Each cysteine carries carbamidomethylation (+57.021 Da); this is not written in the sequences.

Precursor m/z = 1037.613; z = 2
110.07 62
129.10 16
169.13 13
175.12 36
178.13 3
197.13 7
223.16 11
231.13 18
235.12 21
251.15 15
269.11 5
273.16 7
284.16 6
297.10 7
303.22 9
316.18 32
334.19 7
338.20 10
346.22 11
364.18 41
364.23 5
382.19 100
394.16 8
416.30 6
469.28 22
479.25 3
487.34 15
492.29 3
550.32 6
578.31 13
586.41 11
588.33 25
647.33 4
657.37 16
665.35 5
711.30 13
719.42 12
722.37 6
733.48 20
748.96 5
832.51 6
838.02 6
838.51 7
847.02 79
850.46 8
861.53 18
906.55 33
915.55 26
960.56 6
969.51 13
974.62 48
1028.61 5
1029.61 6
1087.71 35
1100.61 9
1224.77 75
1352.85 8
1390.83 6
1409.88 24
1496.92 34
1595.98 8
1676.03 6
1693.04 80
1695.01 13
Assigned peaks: imm(H) = 110.07, internal-PV-CO = 169.13, y1 = 175.12, internal-PV = 197.13, internal-HI-CO = 223.16, internal-HP = 235.12, internal-HI = 251.15, internal-MH = 269.11, internal-SGK = 273.16, internal-PVS = 284.16, y2 = 303.22, internal-HPV = 334.19, b3-H2O = 364.18, b3 = 382.19, y3 = 416.30, internal-PVSGK = 469.28, b4 = 479.25, y4 = 487.34, internal-HILQ = 492.29, a5 = 550.32, b5 = 578.31, y5 = 586.41, b6-H2O = 647.33, b6 = 665.35, b7 = 722.37, y6 = 733.48, y13++ = 748.96, y15-H2O++ = 838.02, y15-NH3++ = 838.51, y15++ = 847.02, b8 = 850.46, y7 = 861.53, y16-H2O++ = 906.55, y16++ = 915.55, b9-H2O = 969.51, y8 = 974.62, parent-H2O++ = 1028.61, y9 = 1087.71, b10 = 1100.61, y10 = 1224.77, y11 = 1352.85, y12 = 1409.88, y13 = 1496.92, y14 = 1595.98, y15 = 1693.04
Top hit: IMHPVSGKHILQFVAIKR [99%]
PTMs: none | Formula: C96H160N28O21S | Calculated monoisotopic mass: 2073.2034 Da | Backbone bonds with an ion: 16 of 17 | From protein: ADP-ribose pyrophosphatase, mitochondrial (NUDT9, Q9BW91) | Protein positions: 187-204 | Taxon: Homo sapiens | Observed mass: 2073.211 Da | Stretches of unproven order: I1-M2

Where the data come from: Species sampled: Homo sapiens. Digestion: trypsin. MS2 fragmentation method: HCD.